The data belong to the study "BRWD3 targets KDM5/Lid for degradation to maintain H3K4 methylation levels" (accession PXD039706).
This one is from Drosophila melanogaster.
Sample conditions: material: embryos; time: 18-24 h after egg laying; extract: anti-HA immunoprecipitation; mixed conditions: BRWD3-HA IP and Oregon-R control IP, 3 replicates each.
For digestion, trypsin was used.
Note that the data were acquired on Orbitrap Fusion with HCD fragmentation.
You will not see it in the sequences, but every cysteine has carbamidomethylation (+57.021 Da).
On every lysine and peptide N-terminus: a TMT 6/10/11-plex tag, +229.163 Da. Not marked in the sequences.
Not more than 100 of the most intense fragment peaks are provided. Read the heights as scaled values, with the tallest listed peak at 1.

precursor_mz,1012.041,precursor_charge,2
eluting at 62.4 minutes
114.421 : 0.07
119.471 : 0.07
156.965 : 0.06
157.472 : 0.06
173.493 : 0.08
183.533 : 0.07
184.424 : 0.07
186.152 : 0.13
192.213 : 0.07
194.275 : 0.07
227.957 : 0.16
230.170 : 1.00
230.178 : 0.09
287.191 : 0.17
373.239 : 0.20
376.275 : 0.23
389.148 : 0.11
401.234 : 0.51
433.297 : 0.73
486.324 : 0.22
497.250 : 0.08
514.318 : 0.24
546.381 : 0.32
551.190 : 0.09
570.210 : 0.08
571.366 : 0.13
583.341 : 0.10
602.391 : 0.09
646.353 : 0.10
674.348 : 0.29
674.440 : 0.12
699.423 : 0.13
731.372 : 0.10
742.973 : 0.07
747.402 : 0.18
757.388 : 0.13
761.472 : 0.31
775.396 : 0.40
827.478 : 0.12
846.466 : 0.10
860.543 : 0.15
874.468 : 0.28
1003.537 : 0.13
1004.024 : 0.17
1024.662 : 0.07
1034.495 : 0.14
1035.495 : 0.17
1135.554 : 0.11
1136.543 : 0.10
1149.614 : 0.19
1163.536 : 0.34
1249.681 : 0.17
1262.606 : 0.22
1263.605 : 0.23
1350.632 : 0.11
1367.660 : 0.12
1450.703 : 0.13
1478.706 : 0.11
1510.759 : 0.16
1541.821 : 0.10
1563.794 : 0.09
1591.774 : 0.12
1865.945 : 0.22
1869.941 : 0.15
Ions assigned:
376.275	y(1) +K
433.297	y(2) +G
546.381	y(3) +I
674.440	y(4) +Q
761.472	y(5) +S
860.543	y(6) +V
1149.614	y(8) +CE
287.191	b(1) +G
401.234	b(2) +N
514.318	b(3) +L
674.348	b(4) +C
775.396	b(5) +T
874.468	b(6) +V
1034.495	b(7) +C
1163.536	b(8) +E
1262.606	b(9) +V
757.388	b(5)-H2O
373.239	a(2)
486.324	a(3)
646.353	a(4)
747.402	a(5)
846.466	a(6)
389.148	internal VCE
230.170	tag ion
1035.495	b(7) isotope
1263.605	b(9) isotope
Peptide: GNLCTVCEVSQIGK
Assignment confidence: 0.99
Modifications: only the fixed ones; Calculated monoisotopic mass: 2022.0644 Da; Matched intensity: 64%; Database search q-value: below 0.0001; Protein: Coatomer subunit alpha (alphaCOP, O77285); Position in protein: 1208-1221; Taxon: Drosophila melanogaster